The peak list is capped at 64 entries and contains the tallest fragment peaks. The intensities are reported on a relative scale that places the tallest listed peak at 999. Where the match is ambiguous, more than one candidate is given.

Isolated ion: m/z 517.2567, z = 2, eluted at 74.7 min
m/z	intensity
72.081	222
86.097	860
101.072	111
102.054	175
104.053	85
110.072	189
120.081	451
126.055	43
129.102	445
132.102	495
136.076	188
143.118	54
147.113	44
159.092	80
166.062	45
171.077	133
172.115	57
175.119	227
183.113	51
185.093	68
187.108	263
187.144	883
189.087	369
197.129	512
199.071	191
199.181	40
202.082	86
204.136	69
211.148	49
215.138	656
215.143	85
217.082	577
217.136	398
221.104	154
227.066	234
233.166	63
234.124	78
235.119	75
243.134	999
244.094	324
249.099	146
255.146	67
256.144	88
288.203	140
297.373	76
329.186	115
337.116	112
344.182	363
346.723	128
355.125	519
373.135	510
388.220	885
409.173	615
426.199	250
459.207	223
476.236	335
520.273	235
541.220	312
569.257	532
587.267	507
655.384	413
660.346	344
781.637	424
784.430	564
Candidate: TLEDQVSEL (firm)
Mods: none | Molecular formula: C43H72N10O19 | Precursor mass error: +1.3 ppm | Explained intensity: 42% | Bonds covered: 5 of 8 | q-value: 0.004 | Measured neutral mass: 1032.499 Da
What each peak is: 72.081 -> immonium V; 86.097 -> immonium L/I; 101.072 -> immonium Q; 102.054 -> immonium E; 132.102 -> y1; 187.144 -> a2; 197.129 -> b2-H2O; 215.138 -> b2; 243.134 -> y2-H2O; 344.182 -> b3; 355.125 -> int EDQ-H2O; 373.135 -> int EDQ; 459.207 -> b4; 569.257 -> b5-H2O; 587.267 -> b5

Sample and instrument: This sample is of Mus musculus origin. Experimental condition: strain: CBB6F1; material: mandible (dentary); genotype: wild type; treatment: post-mortem at 21 °C; time: 24 h post-mortem. The digesting enzyme was trypsin. What were the spectra measured on? Q Exactive.